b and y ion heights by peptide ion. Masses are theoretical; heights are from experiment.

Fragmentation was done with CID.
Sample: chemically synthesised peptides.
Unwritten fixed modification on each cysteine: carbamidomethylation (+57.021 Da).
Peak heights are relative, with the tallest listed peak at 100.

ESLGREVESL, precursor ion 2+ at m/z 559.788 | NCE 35
(217.08) 10 b2
(219.13) 88 y2
(330.17) 29 b3
(348.18) 35 y3
(386.20) 8 b7(2+)
(387.19) 5 b4
(447.24) 4 y4
(450.72) 100 b8(2+)
(451.75) 24 y8(2+)
(494.24) 87 b9(2+)
(495.27) 4 y9(2+)
(543.29) 9 b5
(576.29) 3 y5
(672.33) 5 b6
(732.39) 3 y6
(771.40) 55 b7
(789.41) 28 y7
(900.44) 88 b8
(902.49) 12 y8
(987.47) 9 b9

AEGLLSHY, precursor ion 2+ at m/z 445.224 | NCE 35
(182.08) 3 y1
(201.09) 36 b2
(258.11) 10 b3
(319.14) 4 y2
(345.18) 1 y6(2+)
(354.69) 1 b7(2+)
(371.19) 27 b4
(406.17) 30 y3
(409.71) 3 y7(2+)
(484.28) 14 b5
(519.26) 61 y4
(571.31) 2 b6
(632.34) 5 y5
(689.36) 100 y6
(708.37) 6 b7
(818.40) 1 y7

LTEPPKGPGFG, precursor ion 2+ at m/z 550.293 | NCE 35
(215.14) 10 b2
(223.11) 3 y2
(330.18) 12 y7(2+)
(344.18) 16 b3
(377.18) 5 y4
(378.71) 21 y8(2+)
(410.73) 3 b8(2+)
(434.20) 33 y5
(439.24) 2 b9(2+)
(441.23) 5 b4
(443.23) 24 y9(2+)
(493.75) 12 y10(2+)
(512.78) 38 b10(2+)
(562.30) 3 y6
(659.35) 10 y7
(666.38) 2 b6
(723.40) 7 b7
(756.40) 100 y8
(877.48) 3 b9
(885.45) 21 y9

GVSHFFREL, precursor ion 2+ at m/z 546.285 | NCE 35
(244.13) 2 b3
(381.19) 11 b4
(416.22) 10 b7(2+)
(417.25) 14 y3
(424.72) 61 y6(2+)
(468.24) 100 y7(2+)
(480.74) 33 b8(2+)
(517.77) 4 y8(2+)
(528.26) 21 b5
(564.31) 40 y4
(675.32) 7 b6
(711.38) 65 y5
(831.43) 3 b7
(848.44) 8 y6
(935.47) 14 y7

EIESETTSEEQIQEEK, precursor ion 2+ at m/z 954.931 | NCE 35
(276.16) 3 y2
(372.18) 4 b3
(405.20) 19 y3
(459.21) 2 b4
(516.75) 3 y8(2+)
(533.26) 51 y4
(560.26) 2 y9(2+)
(588.25) 7 b5
(610.79) 3 y10(2+)
(646.34) 35 y5
(661.31) 3 y11(2+)
(689.30) 9 b6
(725.83) 3 y12(2+)
(769.35) 6 y13(2+)
(774.40) 44 y6
(790.35) 10 b7
(833.87) 27 y14(2+)
(877.38) 6 b8
(890.41) 3 y15(2+)
(903.44) 66 y7
(1006.42) 9 b9
(1032.48) 54 y8
(1119.52) 100 y9
(1135.46) 17 b10
(1220.56) 65 y10
(1263.52) 18 b11
(1321.61) 72 y11
(1376.61) 41 b12
(1450.65) 13 y12
(1504.66) 21 b13
(1537.69) 19 y13
(1633.71) 11 b14
(1666.73) 3 y14
(1762.75) 10 b15

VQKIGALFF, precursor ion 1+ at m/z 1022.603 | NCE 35
(356.23) 5 b3
(469.31) 22 b4
(526.33) 4 b5
(597.37) 23 b6
(667.38) 11 y6
(710.46) 63 b7
(795.48) 36 y7
(857.52) 100 b8
(923.53) 2 y8